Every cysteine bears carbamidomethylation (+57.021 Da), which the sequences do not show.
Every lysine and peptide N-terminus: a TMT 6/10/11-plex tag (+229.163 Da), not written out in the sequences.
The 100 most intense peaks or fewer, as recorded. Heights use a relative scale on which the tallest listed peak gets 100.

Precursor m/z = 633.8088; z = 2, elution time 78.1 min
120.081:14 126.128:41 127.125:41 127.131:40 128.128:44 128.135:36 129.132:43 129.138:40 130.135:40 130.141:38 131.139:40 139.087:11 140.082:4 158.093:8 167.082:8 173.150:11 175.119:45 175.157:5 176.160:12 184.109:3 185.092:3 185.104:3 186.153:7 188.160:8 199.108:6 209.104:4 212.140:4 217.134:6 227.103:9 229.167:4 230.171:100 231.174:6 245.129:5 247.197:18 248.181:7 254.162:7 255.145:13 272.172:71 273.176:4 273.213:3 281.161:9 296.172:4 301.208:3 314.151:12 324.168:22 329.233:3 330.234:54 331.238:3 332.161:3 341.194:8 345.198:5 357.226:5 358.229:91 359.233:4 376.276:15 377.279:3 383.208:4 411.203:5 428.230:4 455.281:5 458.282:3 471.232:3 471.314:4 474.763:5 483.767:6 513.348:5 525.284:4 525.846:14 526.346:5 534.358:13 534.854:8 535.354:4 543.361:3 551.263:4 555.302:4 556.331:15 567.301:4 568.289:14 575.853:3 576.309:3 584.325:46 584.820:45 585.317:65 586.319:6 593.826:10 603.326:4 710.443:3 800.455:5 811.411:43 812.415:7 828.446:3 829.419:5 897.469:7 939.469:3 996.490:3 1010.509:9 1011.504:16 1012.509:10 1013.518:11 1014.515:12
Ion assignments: 230.171 (cleaved tag) | 358.229 (b(1)) | 272.172 (y(2)) | 585.317 (y(5)-H3PO4) | 330.234 (a(1)) | 584.325 (b(3)) | 175.119 (y(1)) | 128.128 (reporter) | 129.132 (reporter) | 127.125 (reporter) | 126.128 (reporter) | 129.138 (reporter) | 127.131 (reporter) | 130.135 (reporter) | 131.139 (reporter) | 130.141 (reporter) | 128.135 (reporter) | 556.331 (a(3)) | 120.081 (imm F) | 255.145 (y(2)-NH3) | 227.103 (int. PE) | 341.194 (y(3)-H3PO4) | 158.093 (y(1)-NH3) | 897.469 (b(6)-H3PO4) | 254.162 (y(2)-H2O) | 586.319 (y(5)-H3PO4 13C) | 231.174 (cleaved tag 13C) | 217.134 (int. PF-CO) | 199.108 (int. PE-CO) | 800.455 (a(5)) | 455.281 (b(2)) | 245.129 (int. PF) | 359.233 (b(1) 13C) | 273.176 (y(2) 13C) | 567.301 (b(3)-NH3) | 331.238 (a(1) 13C) | 828.446 (b(5))
Proposed peptides:
1) QPEPFS(ph)PR (0.99)
Chemical formula: C51[13C]4H85N13[15N]O18P | Theoretical neutral mass: 1265.6008 Da | Precursor mass error: +1.7 ppm | Intensity explained: 67% | Cleavages seen: 6 of 7 | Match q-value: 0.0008 | Source protein: Lysosomal-trafficking regulator (Lyst, P97412) | Location: 370-377 | Protein's organism: Mus musculus | Order not fixed by the main ion series: P4-F5

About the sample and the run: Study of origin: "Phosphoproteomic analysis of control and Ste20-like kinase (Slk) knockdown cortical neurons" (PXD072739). The sample was sourced from Mus musculus. The sample: material: cultured cortical neurons; time: 14-15 days in vitro; medium: Basal Medium Eagle with B-27, FBS, glucose, L-glutamine; extract: phosphopeptide enrichment; mixed conditions: control vector (channels 126-128C) and Slk knockdown shRNA (channels 129N-131). The protease here was trypsin. Fragment spectra were generated by HCD and measured on Q Exactive.